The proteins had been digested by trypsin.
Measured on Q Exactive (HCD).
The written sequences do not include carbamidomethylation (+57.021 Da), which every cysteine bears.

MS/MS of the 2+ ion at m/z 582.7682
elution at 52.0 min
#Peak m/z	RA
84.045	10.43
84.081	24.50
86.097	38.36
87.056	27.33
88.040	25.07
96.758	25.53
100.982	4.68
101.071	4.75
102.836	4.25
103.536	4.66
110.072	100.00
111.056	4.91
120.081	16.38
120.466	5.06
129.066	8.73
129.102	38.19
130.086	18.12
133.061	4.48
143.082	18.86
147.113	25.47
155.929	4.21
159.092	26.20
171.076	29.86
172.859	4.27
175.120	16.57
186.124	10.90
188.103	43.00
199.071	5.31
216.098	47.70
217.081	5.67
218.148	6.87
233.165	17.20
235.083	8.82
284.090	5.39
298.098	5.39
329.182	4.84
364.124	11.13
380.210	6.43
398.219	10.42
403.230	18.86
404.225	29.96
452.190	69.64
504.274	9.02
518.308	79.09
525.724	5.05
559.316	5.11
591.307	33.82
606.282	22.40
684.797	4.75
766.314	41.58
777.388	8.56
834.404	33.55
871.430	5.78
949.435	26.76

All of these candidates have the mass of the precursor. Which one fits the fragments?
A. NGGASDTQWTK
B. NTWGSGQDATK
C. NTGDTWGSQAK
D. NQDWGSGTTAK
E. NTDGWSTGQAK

E fits best. Totals of matched b and y ions: 1 for A, 3 for B, 5 for C, 2 for D and 9 for E.

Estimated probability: 99%
Fragment assignments:
- Imm-Q-NH3, 84.045
- Imm-K-NH3, 84.081
- a1, 87.056
- Imm-D, 88.040
- Imm-Q, 101.071
- y1-H2O, 129.102
- y1-NH3, 130.086
- y1, 147.113
- Imm-W, 159.092
- a2, 188.103
- b2-NH3, 199.071
- b2, 216.098
- y2, 218.148
- y3-NH3, 329.182
- y4, 403.230
- y5, 504.274
- y6, 591.307
- y7, 777.388
- y8, 834.404
- y9, 949.435